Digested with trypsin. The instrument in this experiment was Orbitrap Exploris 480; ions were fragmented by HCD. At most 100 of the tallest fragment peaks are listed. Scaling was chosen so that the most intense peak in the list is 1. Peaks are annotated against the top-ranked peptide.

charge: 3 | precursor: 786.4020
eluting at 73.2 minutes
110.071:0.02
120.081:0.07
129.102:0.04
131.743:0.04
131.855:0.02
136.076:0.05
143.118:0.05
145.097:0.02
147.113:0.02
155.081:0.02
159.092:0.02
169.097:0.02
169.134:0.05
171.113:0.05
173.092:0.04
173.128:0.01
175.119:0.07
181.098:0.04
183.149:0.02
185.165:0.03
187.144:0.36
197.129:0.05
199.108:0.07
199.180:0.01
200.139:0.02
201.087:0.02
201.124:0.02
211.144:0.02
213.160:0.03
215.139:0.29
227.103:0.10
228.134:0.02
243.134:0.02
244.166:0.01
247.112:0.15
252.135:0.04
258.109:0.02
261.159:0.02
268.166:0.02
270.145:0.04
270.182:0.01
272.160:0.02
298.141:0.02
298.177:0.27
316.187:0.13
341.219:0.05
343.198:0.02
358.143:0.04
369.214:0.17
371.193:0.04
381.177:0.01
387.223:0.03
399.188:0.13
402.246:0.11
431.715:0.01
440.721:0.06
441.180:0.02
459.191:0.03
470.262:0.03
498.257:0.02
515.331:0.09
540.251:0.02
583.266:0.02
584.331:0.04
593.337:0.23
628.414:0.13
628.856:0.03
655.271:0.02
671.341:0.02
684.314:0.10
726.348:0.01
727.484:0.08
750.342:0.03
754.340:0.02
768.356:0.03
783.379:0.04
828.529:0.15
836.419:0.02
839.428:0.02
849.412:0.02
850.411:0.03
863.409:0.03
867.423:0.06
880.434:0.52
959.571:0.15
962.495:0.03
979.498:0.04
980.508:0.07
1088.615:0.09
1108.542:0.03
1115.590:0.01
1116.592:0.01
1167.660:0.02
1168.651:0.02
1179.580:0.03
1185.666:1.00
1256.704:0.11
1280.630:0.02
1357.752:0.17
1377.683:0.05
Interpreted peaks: 175.119 (y1 +R) | 583.266 (y4 +NMY) | 684.314 (y5 +T) | 783.379 (y6 +V) | 880.434 (y7 +P) | 440.721 (y7^2) | 979.498 (y8 +V) | 1108.542 (y9 +E) | 1179.580 (y10 +A) | 1280.630 (y11 +T) | 1377.683 (y12 +P) | 171.113 (b2 +VA) | 228.134 (b3 +G) | 754.340 (b7) | 867.423 (b8 +L) | 980.508 (b9 +I) | 863.409 (y7-NH3) | 431.715 (y7-H2O^2) | 849.412 (b8-H2O) | 962.495 (b9-H2O) | 143.118 (a2) | 200.139 (a3) | 726.348 (a7) | 839.428 (a8) | 252.135 (PTA-H2O internal) | 270.145 (PTA internal) | 298.177 (PVT internal) | 399.188 (PTAE internal) | 498.257 (PTAEV internal) | 120.081 (imm F) | 136.076 (imm Y)
Candidates:
- VAGTDYFLIPTAEVPVTNMYR [very strong]
Molecular formula: C108H165N25O32S
Monoisotopic mass: 2356.1773 Da
Error: +2.9 ppm
Share of listed intensity explained: 29%
Observed mass: 2356.184 Da
Residues the ladder does not order: V1-A2, T4-F7, N18-Y20